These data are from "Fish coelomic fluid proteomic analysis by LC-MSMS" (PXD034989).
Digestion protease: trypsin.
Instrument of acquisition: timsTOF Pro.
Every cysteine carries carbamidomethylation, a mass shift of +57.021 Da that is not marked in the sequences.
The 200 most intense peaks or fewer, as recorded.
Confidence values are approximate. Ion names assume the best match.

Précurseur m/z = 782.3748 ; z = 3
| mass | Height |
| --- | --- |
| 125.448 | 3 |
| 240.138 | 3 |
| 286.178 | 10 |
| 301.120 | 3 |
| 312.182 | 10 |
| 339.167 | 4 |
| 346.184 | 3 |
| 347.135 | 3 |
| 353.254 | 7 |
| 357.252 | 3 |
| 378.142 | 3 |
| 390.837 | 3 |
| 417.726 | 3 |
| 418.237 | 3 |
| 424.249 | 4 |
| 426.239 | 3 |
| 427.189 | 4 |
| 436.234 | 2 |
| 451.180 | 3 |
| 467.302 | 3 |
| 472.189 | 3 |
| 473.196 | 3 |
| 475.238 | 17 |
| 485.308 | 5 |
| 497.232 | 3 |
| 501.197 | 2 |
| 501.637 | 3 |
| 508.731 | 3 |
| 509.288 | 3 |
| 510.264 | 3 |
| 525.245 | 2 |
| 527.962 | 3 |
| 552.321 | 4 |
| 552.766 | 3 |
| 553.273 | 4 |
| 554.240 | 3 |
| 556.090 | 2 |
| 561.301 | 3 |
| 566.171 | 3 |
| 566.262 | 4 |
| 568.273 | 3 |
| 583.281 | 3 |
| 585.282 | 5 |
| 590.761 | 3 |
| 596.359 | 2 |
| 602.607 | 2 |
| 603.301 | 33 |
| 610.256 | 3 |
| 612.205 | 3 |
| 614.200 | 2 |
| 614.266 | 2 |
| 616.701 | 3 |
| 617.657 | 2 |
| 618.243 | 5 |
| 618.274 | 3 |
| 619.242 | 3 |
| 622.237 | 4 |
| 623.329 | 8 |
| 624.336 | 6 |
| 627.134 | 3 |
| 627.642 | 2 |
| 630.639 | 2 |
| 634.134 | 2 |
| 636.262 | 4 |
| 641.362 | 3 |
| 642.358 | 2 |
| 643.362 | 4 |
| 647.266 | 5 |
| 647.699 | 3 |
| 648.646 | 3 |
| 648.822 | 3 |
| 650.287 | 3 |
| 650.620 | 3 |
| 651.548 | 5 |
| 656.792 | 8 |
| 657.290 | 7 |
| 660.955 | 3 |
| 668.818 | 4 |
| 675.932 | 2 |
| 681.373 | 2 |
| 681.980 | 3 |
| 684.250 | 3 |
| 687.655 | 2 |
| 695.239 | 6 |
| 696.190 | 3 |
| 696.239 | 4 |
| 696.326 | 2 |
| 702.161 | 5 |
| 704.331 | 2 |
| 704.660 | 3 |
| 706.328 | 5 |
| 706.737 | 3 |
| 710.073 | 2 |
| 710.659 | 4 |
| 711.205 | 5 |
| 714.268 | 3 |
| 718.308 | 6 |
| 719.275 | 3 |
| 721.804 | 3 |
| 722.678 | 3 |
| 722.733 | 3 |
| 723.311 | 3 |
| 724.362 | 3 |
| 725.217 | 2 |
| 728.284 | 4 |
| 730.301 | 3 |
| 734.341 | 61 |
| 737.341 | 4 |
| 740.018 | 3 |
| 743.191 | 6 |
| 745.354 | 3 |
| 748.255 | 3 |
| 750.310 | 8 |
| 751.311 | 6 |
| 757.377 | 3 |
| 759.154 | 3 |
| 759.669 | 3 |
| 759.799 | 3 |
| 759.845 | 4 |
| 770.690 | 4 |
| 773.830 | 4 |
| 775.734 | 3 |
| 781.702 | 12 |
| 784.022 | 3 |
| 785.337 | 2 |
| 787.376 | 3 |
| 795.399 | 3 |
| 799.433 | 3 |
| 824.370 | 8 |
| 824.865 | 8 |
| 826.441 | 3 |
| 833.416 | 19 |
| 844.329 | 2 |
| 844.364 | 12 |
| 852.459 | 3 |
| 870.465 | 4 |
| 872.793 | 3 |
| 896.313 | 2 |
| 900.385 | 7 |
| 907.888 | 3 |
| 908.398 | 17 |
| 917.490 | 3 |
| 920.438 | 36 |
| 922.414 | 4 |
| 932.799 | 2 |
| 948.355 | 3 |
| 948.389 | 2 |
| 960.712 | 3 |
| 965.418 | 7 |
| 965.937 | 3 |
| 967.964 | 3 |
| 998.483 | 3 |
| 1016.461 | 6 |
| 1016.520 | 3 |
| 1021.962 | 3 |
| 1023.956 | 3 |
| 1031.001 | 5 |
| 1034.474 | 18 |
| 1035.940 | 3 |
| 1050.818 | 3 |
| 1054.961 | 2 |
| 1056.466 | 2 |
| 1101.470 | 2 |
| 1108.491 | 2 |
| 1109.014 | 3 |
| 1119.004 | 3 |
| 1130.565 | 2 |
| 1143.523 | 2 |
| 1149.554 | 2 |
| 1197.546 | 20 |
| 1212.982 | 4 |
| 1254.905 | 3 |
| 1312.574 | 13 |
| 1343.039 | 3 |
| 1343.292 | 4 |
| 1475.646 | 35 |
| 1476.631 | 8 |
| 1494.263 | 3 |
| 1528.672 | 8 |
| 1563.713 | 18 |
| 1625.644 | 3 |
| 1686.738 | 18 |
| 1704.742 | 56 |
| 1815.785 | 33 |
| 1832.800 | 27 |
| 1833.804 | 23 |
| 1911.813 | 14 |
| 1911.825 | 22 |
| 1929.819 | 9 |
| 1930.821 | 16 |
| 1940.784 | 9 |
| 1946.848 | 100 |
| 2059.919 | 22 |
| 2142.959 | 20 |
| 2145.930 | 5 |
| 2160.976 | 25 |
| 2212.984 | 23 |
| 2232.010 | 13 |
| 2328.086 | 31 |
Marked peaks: 1946.848 is y16; 734.341 is y5; 1704.742 is y14; 920.438 is y7; 1475.646 is y11; 1815.785 is y15-NH3; 603.301 is y4; 1832.800 is y15; 2160.976 is y18; 1833.804 is y15 iso1; 2059.919 is y17; 1197.546 is y9; 2142.959 is y18-H2O; 833.416 is y6; 1034.474 is y8; 1686.738 is y14-H2O; 475.238 is y3; 908.398 is y15-NH3^2+; 1930.821 is y16-NH3 iso1; 1312.574 is y10; 2232.010 is y19; 844.364 is y14-NH3^2+; 286.178 is b3; 312.182 is y2; 1929.819 is y16-NH3; 1528.672 is y12-H2O; 824.370 is y13^2+; 824.865 is y13^2+ iso1; 656.792 is y10^2+; 965.418 is y16-NH3^2+; 657.290 is y10^2+ iso1; 1016.461 is y8-H2O; 773.830 is y12^2+; 870.465 is b9; 590.761 is y9-NH3^2+; 451.180 is internal-TAYD; 852.459 is b9-H2O; 907.888 is y15-H2O^2+; 799.433 is b8; 641.362 is b6; 1016.520 is b10-NH3; 508.731 is y8-H2O^2+; 1021.962 is y17-NH3^2+; 1130.565 is b11-H2O
Candidate peptides:
1. IATLNQGTAYDYNSVMQYHR	confident, 99%
Calculated mass: 2344.0906 Da | Mass error: +5.1 ppm | Bonds covered: 18 of 19 | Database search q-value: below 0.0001